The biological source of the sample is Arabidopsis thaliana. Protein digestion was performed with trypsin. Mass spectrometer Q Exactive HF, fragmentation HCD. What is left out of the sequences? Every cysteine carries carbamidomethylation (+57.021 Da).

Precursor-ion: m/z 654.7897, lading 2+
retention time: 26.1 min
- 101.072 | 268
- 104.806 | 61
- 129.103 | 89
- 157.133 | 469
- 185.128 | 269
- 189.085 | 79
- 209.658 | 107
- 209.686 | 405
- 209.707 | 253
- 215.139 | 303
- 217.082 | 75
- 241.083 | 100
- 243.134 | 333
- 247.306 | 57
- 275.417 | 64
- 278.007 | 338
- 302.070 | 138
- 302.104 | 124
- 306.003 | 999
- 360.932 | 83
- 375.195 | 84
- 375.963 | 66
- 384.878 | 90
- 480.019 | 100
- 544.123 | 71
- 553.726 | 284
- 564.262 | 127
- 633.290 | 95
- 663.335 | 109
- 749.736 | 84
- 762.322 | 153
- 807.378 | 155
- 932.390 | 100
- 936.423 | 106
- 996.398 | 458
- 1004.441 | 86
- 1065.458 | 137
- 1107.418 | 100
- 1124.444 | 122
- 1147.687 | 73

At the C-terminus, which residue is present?
R = arginine.

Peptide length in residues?
11 amino acid residues.

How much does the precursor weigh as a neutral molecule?
1307.565 Da, found by subtracting 1.00728 from the m/z and multiplying the difference by 2.

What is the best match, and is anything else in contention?
ALQSM(+15.99)EEEAER (near certain, 99%)

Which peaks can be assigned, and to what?
immonium Q (101.072); a2+ (157.133); b2+ (185.128); y3+ (375.195); y9-H2O++ (553.726); y5+ (633.290); y6+ (762.322); y8-CH4SO+ (932.390); y8+ (996.398); y9-NH3+ (1107.418); y9+ (1124.444)

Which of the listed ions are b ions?
b2.

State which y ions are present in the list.
y3, y5, y6, y8 and y9.

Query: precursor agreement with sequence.
Error in ppm: -1.1 (calculated m/z 654.7904).

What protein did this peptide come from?
Nuclear pore complex protein NUP62 (NUP62, Q8L7F7), residues 616 to 626; number of other genes with the same peptide: 3.